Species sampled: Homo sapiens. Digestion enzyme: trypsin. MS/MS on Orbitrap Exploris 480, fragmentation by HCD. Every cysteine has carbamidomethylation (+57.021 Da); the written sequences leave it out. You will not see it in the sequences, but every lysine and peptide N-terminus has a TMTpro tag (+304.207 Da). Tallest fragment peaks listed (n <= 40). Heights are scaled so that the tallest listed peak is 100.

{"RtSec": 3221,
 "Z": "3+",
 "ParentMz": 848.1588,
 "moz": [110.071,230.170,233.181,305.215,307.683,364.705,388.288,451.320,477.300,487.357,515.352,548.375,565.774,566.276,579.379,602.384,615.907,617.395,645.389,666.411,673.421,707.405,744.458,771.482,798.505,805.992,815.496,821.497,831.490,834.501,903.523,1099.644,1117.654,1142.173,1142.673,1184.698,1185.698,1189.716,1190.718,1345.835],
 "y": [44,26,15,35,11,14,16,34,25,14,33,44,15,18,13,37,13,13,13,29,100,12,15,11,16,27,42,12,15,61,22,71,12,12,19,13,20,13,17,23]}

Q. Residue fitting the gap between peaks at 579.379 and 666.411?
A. The residue matching the gap of 87.032 is serine (S), residue mass 87.032.

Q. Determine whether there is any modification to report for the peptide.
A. Yes: phosphorylation on S10.

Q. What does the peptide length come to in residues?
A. Residues: 15.

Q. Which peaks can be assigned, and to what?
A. 451.320 y1 +K | 579.379 y2 +Q | 666.411 y3 +S | 834.501 y5 +PA | 515.352 b2 +PI | 602.384 b3 +S | 798.505 b5 +PV | 615.907 b6^2+ +K | 1345.835 b7 +D | 673.421 b7^2+ | 771.482 b9^2+ +PV | 1099.644 y8-H3PO4 | 805.992 b10-H3PO4^2+ | 487.357 a2 | 815.496 precursor-H3PO4^3+ | 645.389 internal KDP | 744.458 internal PVKD | 305.215 tag ion

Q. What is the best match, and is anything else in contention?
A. PISPVKDPVS[+79.9663]PASQK
How sure: confident

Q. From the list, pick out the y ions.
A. y1, y2, y3 and y5.